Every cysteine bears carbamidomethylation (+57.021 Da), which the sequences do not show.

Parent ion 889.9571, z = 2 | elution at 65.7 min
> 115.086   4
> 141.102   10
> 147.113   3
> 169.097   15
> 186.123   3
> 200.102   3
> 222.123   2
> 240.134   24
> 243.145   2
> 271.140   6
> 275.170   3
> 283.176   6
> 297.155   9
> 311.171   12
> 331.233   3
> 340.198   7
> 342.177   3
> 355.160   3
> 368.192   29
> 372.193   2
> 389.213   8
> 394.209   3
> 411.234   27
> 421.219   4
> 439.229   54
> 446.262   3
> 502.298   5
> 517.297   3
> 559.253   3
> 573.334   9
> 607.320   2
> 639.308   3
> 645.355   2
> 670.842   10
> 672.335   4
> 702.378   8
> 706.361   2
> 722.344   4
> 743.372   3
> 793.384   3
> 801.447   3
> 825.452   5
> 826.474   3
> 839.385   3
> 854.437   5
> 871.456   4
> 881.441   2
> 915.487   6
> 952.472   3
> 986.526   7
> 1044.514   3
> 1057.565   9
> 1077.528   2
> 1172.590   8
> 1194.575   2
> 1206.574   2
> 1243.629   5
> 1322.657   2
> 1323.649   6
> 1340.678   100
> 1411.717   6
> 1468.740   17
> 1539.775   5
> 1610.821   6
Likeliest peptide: APAAGAPADAANVEALNQK, very high, 99%
PTMs: none
Precursor error: +2.1 ppm
Share of listed intensity explained: 88%
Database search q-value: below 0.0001
Observed mass: 1777.900 Da
Fragment matches: 1340.678 y13, 439.229 b6, 368.192 b5, 411.234 a6, 240.134 b3, 1468.740 y15, 169.097 b2, 311.171 b4, 670.842 y13^2, 141.102 a2, 297.155 internal PAAG, 1057.565 y10, 573.334 y5, 702.378 y6, 389.213 y3, 1172.590 y11, 986.526 y9, 340.198 a5, 915.487 y8, 1411.717 y14, 1323.649 y13-NH3, 283.176 a4, 271.140 internal AAGA, 1610.821 y17, 1243.629 y12, 854.437 y18^2, 1539.775 y16, 502.298 y4, 722.344 b9, 421.219 b6-H2O, 275.170 y2, 801.447 y7, 355.160 internal APAD, 147.113 y1, 200.102 internal AAG, 793.384 b10, 1206.574 b14, 881.441 precursor-NH3^2, 607.320 b8, 1077.528 b13, 706.361 y14^2, 222.123 b3-H2O, 1322.657 y13-H2O

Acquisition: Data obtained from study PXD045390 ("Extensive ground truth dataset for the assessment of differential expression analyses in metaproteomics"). Protein digestion was performed with trypsin. The spectra come from Orbitrap Exploris 480, and fragmentation was by HCD.